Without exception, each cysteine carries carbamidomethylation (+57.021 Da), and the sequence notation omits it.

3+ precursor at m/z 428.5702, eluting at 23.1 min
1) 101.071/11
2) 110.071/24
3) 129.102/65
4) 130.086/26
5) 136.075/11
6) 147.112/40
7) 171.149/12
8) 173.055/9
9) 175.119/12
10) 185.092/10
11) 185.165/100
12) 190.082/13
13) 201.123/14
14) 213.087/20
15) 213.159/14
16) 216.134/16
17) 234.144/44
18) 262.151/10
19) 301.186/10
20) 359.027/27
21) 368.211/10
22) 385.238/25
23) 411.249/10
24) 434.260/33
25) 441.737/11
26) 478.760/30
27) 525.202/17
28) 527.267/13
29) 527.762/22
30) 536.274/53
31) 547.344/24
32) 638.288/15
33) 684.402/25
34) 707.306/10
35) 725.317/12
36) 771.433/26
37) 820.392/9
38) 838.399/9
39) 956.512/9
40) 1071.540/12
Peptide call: LVN(+0.98)GQSHISLSK
Reliability: near certain, 99%
Elemental formula: C55H94N16O19
Calculated monoisotopic mass: 1282.6881 Da
Mass error: +0.5 ppm
Explained intensity: 72%
Cleavages seen: 8 of 11
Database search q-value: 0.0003
Precursor neutral mass: 1282.689 Da
Order not fixed by the main ion series: L1-V2, G4-Q5, S9-L10
What each peak is:
147.112	y1
234.144	y2
434.260	y4
547.344	y5
684.402	y6
771.433	y7
956.512	y9
478.760	y9^2+
1071.540	y10
536.274	y10^2+
213.159	b2
129.102	y1-18
130.086	y1-17
216.134	y2-18
441.737	y8-17^2+
527.267	y10-18^2+
527.762	y10-17^2+
185.165	a2
173.055	int N(+0.98)G
201.123	int IS
101.071	Imm-Q
110.071	Imm-H

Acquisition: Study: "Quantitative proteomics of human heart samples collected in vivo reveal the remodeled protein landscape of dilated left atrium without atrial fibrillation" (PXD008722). The sample comes from Homo sapiens. Conditions of this sample: material: right atrium biopsy; clinical group: mitral valve regurgitation; fraction: 2. Proteins were cut into peptides with trypsin. Which instrument and fragmentation? Q Exactive and HCD.